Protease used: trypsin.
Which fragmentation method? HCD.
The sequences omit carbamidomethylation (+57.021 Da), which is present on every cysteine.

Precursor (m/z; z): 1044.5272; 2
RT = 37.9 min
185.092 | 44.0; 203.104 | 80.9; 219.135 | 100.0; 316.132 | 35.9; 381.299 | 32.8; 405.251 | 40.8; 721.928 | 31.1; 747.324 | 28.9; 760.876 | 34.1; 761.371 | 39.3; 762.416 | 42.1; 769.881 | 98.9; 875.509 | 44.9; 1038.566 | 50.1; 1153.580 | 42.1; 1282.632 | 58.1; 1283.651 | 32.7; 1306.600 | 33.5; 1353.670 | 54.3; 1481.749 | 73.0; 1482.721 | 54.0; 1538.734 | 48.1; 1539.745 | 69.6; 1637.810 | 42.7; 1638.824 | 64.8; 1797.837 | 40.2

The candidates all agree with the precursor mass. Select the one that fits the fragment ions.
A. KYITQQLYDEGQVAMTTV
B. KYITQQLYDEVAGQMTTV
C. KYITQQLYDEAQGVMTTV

C = KYITQQLYDEAQGVMTTV. Series b and y, matched ions: 8 for A, 8 for B and 12 for C.

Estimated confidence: 99%
Annotation:
* 219.135 = y(2)
* 769.881 = b(13)²⁺
* 203.104 = int TT
* 1481.749 = b(12)
* 1539.745 = b(13) isotope
* 1638.824 = b(14) isotope
* 1282.632 = b(10)
* 1353.670 = b(11)
* 1038.566 = b(8)
* 1538.734 = b(13)
* 875.509 = b(7)
* 185.092 = int TT-H2O
* 1637.810 = b(14)
* 762.416 = b(6)
* 1153.580 = b(9)
* 405.251 = b(3)
* 761.371 = b(13)-NH3²⁺
* 760.876 = b(13)-H2O²⁺